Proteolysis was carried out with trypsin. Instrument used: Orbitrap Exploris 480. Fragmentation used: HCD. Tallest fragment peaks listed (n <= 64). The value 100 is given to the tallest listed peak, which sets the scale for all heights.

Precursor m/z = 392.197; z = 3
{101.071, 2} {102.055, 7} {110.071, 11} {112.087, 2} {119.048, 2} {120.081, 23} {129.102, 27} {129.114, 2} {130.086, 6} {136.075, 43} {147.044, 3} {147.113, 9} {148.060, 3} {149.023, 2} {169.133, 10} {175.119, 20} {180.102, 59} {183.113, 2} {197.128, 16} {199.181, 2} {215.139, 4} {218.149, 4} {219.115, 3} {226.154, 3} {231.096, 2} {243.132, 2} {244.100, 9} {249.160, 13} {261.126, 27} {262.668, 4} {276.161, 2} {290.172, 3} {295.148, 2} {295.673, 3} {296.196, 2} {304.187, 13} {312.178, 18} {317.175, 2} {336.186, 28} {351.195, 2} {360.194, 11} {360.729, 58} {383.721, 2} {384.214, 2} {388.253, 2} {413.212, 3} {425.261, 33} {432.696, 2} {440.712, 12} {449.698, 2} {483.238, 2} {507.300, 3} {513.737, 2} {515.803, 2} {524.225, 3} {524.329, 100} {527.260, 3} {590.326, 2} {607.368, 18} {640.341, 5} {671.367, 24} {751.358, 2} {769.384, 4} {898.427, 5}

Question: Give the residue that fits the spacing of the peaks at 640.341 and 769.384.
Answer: gap=129.043; residue=glutamate (E); residue mass=129.043

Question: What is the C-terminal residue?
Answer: Lysine, written K.

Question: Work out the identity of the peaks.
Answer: 136.075 [immonium Y] | 129.102 [y1-H2O] | 249.160 [a2] | 440.712 [y7-H2O++] | 110.071 [immonium H] | 147.113 [y1] | 102.055 [immonium E] | 130.086 [y1-NH3] | 640.341 [y5] | 898.427 [y7] | 769.384 [y6] | 527.260 [y4] | 413.212 [y3]

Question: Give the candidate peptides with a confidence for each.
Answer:
1. YIEELNHEK	confident

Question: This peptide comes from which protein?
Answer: Tetratricopeptide repeat protein (DW712_01200, A0A414LL25, Bacteroides intestinalis), residues 452 to 460 (other genes whose proteins hold it: 2).